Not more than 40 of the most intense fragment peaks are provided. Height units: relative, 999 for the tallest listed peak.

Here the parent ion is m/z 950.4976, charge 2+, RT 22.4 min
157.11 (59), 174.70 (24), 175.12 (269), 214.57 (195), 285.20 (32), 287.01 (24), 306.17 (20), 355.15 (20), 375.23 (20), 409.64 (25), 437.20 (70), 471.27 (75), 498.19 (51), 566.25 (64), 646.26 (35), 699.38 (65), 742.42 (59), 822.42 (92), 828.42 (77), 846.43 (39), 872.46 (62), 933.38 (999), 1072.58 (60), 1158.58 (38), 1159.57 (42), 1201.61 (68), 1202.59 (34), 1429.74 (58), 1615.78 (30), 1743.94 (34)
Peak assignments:
  175.12 y1 +R
  375.23 y3 +LS
  742.42 y7
  1072.58 y10 +DSK
  1201.61 y11 +E
  1429.74 y13 +VE
  1615.78 y15 +GE
  872.46 y16^2 +K
  285.20 b2 +RK
  471.27 b4 +GE
  699.38 b6 +VE
  828.42 b7 +E
  1158.58 b10 +DSK
  157.11 y1-H2O
ID: RKGEVEEDSKPNGVLSR
Certainty: almost certain, 99%
Mods: none
Chemical formula: C78H134N26O29
Calculated mass: 1898.9810 Da
Backbone bonds with an ion: 8 of 16
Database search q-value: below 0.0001
From protein: Probable JmjC domain-containing histone demethylation protein 2C (Jmjd1c, Q69ZK6)
Location: 1471-1487
Measured neutral mass: 1898.981 Da
Residues the ladder does not order: G3-E4, V5-E6, D8-K10, P11-V14, L15-S16

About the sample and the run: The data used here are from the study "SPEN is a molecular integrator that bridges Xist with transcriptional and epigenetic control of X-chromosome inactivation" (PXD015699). Taxonomy: Mus musculus. The sample: material: nuclear extract; extract: GFP-trap immunoprecipitate. The digestion used trypsin. Instrument: Q Exactive HF-X (fragmentation by HCD).